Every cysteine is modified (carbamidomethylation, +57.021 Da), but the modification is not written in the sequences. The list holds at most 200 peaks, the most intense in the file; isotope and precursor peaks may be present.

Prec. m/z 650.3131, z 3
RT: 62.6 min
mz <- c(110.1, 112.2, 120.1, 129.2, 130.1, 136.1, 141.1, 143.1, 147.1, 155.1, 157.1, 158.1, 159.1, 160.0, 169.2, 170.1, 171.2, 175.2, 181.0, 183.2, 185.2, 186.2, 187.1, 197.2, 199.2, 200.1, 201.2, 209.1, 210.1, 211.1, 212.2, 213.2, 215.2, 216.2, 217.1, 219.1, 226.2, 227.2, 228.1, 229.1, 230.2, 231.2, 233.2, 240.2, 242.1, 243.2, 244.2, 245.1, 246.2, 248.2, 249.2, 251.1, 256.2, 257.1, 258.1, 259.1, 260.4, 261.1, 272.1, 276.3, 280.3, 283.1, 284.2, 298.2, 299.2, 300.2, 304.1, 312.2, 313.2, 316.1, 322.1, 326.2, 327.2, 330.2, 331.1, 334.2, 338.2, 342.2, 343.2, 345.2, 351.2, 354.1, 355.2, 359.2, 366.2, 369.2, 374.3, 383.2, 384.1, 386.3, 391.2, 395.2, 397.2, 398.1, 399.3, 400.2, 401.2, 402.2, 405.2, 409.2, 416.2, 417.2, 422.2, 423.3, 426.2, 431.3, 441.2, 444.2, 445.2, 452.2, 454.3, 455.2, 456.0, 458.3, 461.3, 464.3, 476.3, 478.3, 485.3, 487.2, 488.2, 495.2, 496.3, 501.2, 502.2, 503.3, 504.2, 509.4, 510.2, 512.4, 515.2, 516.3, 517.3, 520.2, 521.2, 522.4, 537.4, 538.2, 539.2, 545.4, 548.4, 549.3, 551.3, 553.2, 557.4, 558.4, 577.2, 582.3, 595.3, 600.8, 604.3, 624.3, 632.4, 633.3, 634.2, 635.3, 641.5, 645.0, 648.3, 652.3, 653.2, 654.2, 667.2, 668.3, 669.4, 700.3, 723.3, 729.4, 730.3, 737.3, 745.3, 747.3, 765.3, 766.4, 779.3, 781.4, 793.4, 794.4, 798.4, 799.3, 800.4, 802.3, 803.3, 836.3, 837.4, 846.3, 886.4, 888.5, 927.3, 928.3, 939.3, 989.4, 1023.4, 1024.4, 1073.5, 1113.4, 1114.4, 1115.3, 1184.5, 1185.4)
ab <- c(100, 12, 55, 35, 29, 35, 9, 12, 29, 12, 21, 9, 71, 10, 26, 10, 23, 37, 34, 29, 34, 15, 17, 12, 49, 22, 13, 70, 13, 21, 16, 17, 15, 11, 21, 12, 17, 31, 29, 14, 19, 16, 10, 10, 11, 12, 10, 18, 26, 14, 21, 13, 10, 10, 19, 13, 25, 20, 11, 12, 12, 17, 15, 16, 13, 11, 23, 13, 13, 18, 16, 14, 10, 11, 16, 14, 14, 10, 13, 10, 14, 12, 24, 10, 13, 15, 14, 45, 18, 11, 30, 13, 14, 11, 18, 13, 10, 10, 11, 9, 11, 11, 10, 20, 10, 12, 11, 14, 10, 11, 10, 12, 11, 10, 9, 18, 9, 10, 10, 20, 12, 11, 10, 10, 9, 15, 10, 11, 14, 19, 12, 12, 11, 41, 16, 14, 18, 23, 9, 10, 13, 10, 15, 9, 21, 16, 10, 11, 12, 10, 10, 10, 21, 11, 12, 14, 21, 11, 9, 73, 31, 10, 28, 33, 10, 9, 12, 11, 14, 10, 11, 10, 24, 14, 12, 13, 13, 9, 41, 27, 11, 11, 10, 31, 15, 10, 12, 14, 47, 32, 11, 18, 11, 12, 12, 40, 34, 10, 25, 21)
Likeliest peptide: HALTDNIAWEMFHHAR
Assignment confidence: confident, 99%
Next best: none in contention
PTMs: none
Formula: C87H125N27O23S
Mass error: +0.6 ppm
Cleavages seen: 12 of 15
Measured neutral mass: 1947.917 Da
Order not fixed by the main ion series: H1-A2, T4-D5, N6-I7
Fragment annotation: 110.1 is H immonium, 159.1 is W immonium, 209.1 is b2, 120.1 is F immonium, 927.3 is y7, 383.2 is y3, 520.2 is y4, 798.4 is y6, 1113.4 is y8, 175.2 is y1, 181.0 is a2, 1114.4 is y8 isotope, 928.3 is y7 isotope, 836.3 is b8, 667.2 is y5, 799.3 is y6 isotope, 246.2 is y2, 1184.5 is y9, 765.3 is b7, 538.2 is b5, 304.1 is b3-H2O, 1185.4 is y9 isotope, 557.4 is y8 2+, 521.2 is y4 isotope, 322.1 is b3, 837.4 is b8 isotope, 766.4 is b7 isotope, 405.2 is b4-H2O, 747.3 is b7-H2O, 539.2 is b5 isotope

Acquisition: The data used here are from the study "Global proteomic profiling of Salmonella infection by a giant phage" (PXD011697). Organism: Salmonella phage SPN3US. Experimental condition: material: cells; medium: M9CA medium with glucose. The proteins had been digested by trypsin. What were the spectra measured on? Orbitrap Fusion Lumos. The fragment scans are low resolution (about ±0.5 m/z).